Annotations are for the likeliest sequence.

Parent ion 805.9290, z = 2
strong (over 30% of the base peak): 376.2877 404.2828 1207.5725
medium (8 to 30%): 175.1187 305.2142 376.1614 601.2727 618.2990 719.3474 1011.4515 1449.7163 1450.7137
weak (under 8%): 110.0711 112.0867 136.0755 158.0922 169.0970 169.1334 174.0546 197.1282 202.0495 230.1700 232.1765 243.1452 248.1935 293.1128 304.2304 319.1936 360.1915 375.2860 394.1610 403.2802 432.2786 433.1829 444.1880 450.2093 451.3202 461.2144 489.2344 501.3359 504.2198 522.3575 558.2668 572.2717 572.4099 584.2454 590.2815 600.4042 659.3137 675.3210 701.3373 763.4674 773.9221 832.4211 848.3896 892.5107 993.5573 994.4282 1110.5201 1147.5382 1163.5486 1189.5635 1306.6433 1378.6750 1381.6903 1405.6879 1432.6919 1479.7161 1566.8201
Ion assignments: y1 +R = 175.12, y3 +GW(diox) = 450.21, y5 +PA = 618.30, y6 +T = 719.35, y7 +E = 848.39, y8 +Y = 1011.45, y9 +V = 1110.52, y10 +P = 1207.57, b1 +(tmtpro)-V = 404.28, b2 +P = 501.34, b3 +V = 600.40, b4 +Y = 763.47, b5 +E = 892.51, b6 +T = 993.56, y1-NH3 = 158.09, y2-NH3 = 376.16, y3-NH3 = 433.18, y4-NH3 = 504.22, y5-NH3 = 601.27, y6-H2O = 701.34, y8-NH3 = 994.43, y10-H2O = 1189.56, a1 = 376.29, a3 = 572.41, PA internal = 169.10, PV-CO internal = 169.13, PV internal = 197.13, YE internal = 293.11, PVY internal = 360.19, YET internal = 394.16, PAGW(diox) internal = 444.19, PVYE internal = 489.23, PVYET internal = 590.28, imm(R-NH3) = 112.09, imm(Y) = 136.08, intact tag = 305.21
ID: (tmtpro)-VPVYETPAGW(diox)R
Certainty: high
Calculated mass: 1609.8425 Da | Error: +0.6 ppm | Intensity explained: 79% | Precursor neutral mass: 1609.843 Da | Order not shown by the fragments: P7-A8, G9-W10

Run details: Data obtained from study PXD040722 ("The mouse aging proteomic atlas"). The sample comes from Mus musculus. Sample conditions: strain: C57BL/6J; genotype: wild type; mixed in run: ages 6, 15, 24 and 30 months. The proteins were cleaved with trypsin. Analysis was carried out on Orbitrap Fusion Lumos.